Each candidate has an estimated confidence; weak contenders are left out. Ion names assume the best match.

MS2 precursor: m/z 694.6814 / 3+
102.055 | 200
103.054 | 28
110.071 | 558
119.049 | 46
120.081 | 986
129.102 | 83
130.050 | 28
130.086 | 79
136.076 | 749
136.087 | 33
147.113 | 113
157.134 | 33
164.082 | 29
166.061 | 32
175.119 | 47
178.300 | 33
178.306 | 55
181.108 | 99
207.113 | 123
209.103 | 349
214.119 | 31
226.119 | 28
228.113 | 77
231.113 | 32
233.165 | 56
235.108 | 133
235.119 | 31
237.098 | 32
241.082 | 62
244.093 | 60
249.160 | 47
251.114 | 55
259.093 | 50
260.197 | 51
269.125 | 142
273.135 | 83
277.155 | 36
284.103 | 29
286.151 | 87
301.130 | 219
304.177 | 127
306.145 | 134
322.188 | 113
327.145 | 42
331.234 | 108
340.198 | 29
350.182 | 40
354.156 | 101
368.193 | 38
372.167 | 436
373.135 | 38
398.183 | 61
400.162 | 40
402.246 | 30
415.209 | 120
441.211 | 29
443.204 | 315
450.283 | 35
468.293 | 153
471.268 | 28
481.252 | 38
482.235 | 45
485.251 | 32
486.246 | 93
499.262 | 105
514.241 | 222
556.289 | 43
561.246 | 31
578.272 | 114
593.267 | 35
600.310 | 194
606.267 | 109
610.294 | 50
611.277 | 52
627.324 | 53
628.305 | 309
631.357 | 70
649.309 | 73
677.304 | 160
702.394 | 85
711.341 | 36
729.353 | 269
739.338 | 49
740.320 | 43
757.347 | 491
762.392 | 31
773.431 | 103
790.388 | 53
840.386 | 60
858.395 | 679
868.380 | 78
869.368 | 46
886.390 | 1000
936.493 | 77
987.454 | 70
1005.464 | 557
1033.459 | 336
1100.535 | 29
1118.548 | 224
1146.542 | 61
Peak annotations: 147.11 (y1 +K); 260.20 (y2 +I); 331.23 (y3 +A); 468.29 (y4 +H); 631.36 (y5 +Y); 702.39 (y6 +A); 773.43 (y7 +A); 936.49 (y8 +Y); 286.15 (b2 +ER); 499.26 (b4 +VN); 628.31 (b5 +E); 757.35 (b6 +E); 886.39 (b7 +E); 1033.46 (b8 +F); 1146.54 (b9 +I); 129.10 (y1-H2O); 130.09 (y1-NH3); 450.28 (y4-H2O); 269.13 (b2-NH3); 368.19 (b3-NH3); 481.25 (b4-H2O); 482.24 (b4-NH3); 610.29 (b5-H2O); 611.28 (b5-NH3); 306.15 (b5-NH3(2+)); 739.34 (b6-H2O); 740.32 (b6-NH3); 868.38 (b7-H2O); 869.37 (b7-NH3); 102.06 (a1); 471.27 (a4); 600.31 (a5); 729.35 (a6); 858.40 (a7); 1005.46 (a8); 1118.55 (a9); 181.11 (int. HA-CO); 207.11 (int. YA-CO); 209.10 (int. HA); 214.12 (int. VN); 235.11 (int. YA); 241.08 (int. EE-H2O); 244.09 (int. NE); 249.16 (int. IY-CO); 259.09 (int. EE); 273.14 (int. YH-CO); 277.16 (int. IY); 301.13 (int. YH); 322.19 (int. HAI); 372.17 (int. AYH); 373.14 (int. NEE); 443.20 (int. AAYH); 485.25 (int. YHAI); 110.07 (Imm-H); 120.08 (Imm-F); 136.08 (Imm-Y)
Ranked matches:
- ERVNEEEFIYAAYHAIK: 0.99
Monoisotopic mass: 2081.0218 Da
Precursor error: +0.3 ppm
Matched intensity: 81%
Bond coverage: 14 of 16
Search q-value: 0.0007
Order not fixed by the main ion series: E1-R2, V3-N4

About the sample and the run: The specimen is from Scylla paramamosain. The proteins had been digested by trypsin. These are HCD spectra acquired on Orbitrap Fusion Lumos.